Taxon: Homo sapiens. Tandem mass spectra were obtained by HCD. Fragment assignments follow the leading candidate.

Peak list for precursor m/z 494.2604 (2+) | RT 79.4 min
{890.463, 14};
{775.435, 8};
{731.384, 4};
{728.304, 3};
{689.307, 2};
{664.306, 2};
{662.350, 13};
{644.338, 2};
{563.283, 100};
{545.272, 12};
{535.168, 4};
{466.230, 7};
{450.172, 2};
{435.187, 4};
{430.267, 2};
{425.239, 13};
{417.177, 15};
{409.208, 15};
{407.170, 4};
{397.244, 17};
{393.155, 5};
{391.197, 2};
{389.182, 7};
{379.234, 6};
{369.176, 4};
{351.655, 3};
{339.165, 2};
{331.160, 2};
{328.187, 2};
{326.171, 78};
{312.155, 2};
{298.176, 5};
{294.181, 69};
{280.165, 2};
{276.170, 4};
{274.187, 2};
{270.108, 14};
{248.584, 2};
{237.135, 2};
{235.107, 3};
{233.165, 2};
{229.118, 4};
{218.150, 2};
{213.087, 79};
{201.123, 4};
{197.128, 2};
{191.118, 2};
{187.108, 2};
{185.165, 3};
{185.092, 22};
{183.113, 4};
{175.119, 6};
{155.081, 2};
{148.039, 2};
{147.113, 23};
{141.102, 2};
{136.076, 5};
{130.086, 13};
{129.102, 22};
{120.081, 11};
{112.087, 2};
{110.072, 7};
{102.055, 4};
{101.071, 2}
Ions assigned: 147.113 y1 +K, 294.181 y2 +F, 409.208 y3 +N[+0.9840], 466.230 y4 +G, 563.283 y5 +P, 662.350 y6 +V, 775.435 y7 +L, 890.463 y8 +D, 213.087 b2 +PD, 326.171 b3 +L, 425.239 b4 +V, 129.102 y1-H2O, 130.086 y1-NH3, 276.170 y2-H2O, 391.197 y3-H2O, 185.092 a2, 298.176 a3, 397.244 a4, 155.081 internal PG, 197.128 internal VP, 201.123 internal DL-CO, 229.118 internal DL, 270.108 internal PGN[+0.9840], 328.187 internal DLV, 369.176 internal VPGN[+0.9840], 417.177 internal PGN[+0.9840]F, 120.081 Imm-F
Best match: PDLVPGN[+0.9840]FK - confident
Theoretical neutral mass: 986.5073 Da; Precursor mass error: -1.1 ppm; Bonds covered: 8 of 8; Source protein: Fibrinogen alpha chain (FGA, P02671); Location: 230-238; Observed mass: 986.506 Da; Order not fixed by the main ion series: none